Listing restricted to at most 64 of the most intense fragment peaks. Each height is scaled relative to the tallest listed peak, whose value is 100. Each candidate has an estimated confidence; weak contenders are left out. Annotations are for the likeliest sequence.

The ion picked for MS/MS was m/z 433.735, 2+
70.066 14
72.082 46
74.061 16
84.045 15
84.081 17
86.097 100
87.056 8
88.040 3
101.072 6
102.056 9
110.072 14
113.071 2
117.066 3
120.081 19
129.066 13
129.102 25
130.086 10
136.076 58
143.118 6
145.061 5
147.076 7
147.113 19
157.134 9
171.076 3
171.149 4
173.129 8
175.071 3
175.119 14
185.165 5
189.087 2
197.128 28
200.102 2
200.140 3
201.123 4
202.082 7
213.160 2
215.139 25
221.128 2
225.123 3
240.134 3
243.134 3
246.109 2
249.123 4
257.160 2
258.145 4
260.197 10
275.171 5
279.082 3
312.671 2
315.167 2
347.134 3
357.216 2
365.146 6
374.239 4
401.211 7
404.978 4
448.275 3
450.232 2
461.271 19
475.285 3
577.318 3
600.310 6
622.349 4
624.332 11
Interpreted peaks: y1 +K 147.113 | y2 +L 260.197 | y3 +N 374.239 | y4 +S 461.271 | y5 +Y 624.332 | y5^2 312.671 | b2 +EI 243.134 | y1-18 129.102 | y1-17 130.086 | y3-17 357.216 | b2-18 225.123 | a1 102.056 | a2 215.139 | SN internal 202.082 | SNL internal 315.167 | YSN-18 internal 347.134 | YSN internal 365.146 | immonium E-18 84.045 | immonium K-17 84.081 | immonium L/I 86.097 | immonium N 87.056 | immonium Y 136.076
Shortlist:
  EIYSNLK (confidence 0.98)
PTMs: none
Elemental formula: C39H63N9O13
Calculated monoisotopic mass: 865.4545 Da
Intensity explained: 55%

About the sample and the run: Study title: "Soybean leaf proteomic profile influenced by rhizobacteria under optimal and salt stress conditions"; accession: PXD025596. Derived from Glycine max. Experimental condition: material: leaf; setting: growth chamber, vermiculite; time: 28 days after planting. Digested with trypsin. Tandem mass spectra were obtained on Q Exactive HF.